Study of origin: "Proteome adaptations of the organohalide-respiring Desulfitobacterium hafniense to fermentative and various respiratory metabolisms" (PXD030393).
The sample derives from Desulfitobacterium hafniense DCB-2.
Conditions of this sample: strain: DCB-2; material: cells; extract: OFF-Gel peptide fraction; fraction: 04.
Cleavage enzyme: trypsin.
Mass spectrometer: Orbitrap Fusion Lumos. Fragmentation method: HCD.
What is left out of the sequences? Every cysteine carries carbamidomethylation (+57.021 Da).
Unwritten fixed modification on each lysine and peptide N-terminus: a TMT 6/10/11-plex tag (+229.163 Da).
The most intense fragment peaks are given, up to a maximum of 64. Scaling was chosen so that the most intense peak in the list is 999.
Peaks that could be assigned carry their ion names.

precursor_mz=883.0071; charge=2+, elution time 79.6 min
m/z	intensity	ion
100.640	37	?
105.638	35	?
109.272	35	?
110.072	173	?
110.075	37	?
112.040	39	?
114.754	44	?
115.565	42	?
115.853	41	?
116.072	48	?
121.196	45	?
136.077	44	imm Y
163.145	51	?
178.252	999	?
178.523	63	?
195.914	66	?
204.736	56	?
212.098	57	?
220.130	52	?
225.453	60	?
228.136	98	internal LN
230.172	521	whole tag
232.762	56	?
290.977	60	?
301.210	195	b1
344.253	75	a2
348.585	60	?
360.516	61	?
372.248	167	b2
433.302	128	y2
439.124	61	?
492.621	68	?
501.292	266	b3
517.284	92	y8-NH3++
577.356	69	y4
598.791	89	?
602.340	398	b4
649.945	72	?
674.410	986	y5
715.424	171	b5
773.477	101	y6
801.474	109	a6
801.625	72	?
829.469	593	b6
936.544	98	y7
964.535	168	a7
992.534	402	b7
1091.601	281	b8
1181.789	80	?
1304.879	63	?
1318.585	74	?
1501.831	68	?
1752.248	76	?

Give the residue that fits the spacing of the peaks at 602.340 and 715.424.
For a gap of 113.084, the match is leucine or isoleucine (L/I), with residue mass 113.084.

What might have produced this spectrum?
AAETLNYVPGSGK (confidence 99%)

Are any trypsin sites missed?
Missed cleavages: none.